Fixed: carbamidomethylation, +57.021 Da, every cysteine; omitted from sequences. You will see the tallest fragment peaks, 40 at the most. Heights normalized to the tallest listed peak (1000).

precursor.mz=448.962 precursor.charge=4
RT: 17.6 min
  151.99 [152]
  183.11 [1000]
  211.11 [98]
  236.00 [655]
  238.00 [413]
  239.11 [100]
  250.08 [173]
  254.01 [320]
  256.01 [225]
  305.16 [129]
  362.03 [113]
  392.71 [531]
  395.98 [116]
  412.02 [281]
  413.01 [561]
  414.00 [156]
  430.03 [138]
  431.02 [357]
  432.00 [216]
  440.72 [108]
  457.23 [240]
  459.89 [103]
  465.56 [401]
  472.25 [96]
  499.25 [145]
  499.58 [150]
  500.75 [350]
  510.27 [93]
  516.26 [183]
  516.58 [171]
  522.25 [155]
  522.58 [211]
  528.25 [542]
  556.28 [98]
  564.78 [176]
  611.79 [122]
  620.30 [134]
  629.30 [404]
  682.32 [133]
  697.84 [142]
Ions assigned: 183.11 -> a2; 528.25 -> y14 3+; 392.71 -> y7 2+; 629.30 -> y11 2+; 465.56 -> y12 3+; 500.75 -> y9 2+; 457.23 -> y8 2+; 564.78 -> y10 2+; 499.58 -> y13 3+ isotope; 499.25 -> y13 3+; 697.84 -> y12 2+; 620.30 -> y11-H2O 2+; 305.16 -> y5-NH3 2+; 239.11 -> internal TH; 211.11 -> b2
Peptide candidates:
  [-17.0265]-QVSTHEQSESAHGRTR (confidence 0.99)
Mods: cyclisation to pyroglutamate on the N-terminus
Formula: C71H113N27O28
Calculated monoisotopic mass: 1791.8248 Da
Residues the ladder does not order: Q1-V2, S10-R16

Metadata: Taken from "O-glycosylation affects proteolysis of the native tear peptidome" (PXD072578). The sample analysed here came from Homo sapiens. The sample: material: tear fluid; extract: endogenous peptides (10 kDa filtrate). Protease treatment was omitted before the peptides were measured. MS instrument: Orbitrap Eclipse | fragmentation: HCD.